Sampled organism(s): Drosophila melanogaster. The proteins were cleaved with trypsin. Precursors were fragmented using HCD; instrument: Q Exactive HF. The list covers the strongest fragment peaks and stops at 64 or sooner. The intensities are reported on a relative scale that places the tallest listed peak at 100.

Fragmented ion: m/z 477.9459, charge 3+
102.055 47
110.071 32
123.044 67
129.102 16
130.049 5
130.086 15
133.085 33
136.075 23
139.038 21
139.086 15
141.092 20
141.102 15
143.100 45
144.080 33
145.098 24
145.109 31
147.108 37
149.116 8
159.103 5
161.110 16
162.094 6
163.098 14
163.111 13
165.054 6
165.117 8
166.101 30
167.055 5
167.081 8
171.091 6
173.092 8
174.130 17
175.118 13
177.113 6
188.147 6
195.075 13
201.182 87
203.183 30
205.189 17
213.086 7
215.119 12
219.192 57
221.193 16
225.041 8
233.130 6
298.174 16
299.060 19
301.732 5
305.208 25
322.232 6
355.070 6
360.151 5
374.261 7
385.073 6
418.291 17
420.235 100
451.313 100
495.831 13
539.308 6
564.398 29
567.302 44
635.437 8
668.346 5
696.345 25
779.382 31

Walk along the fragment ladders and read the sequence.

The precursor is at m/z 477.9459, its charge is 3+, and its neutral mass is 1430.816 Da.

The y-ion series, read from the C-terminus, with a start of 19.018 (water plus a proton):
y1 451.313: +432.295 = K(+304.21)
y2 564.398: +113.085 = L/I
y3 635.437: +71.039 = A
How far from the last y ion to MH+? 796.39 = a gap that this step does not resolve

The b-ion series, read from the N-terminus, with a start of 1.007 (one proton):
b1 420.235: +419.228 = D with the terminal +304.21
b2 567.302: +147.067 = F
b3 696.345: +129.043 = E

b 696.345 plus y 635.437 differs from the neutral mass plus two protons by 101.05 = T

(+304.21)-DFETALK(+304.21), calculated mass 1430.823 Da, is the peptide that was matched. Telling L from I takes more than these masses.

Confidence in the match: 99%
Peak annotations: {"y1+": 451.313, "b1+": 420.235, "imm E": 102.055, "b2+": 567.302, "b4-H2O+": 779.382, "y2+": 564.398, "intact tag": 305.208, "b3+": 696.345, "y3+": 635.437, "a2+": 539.308, "a3+": 668.346}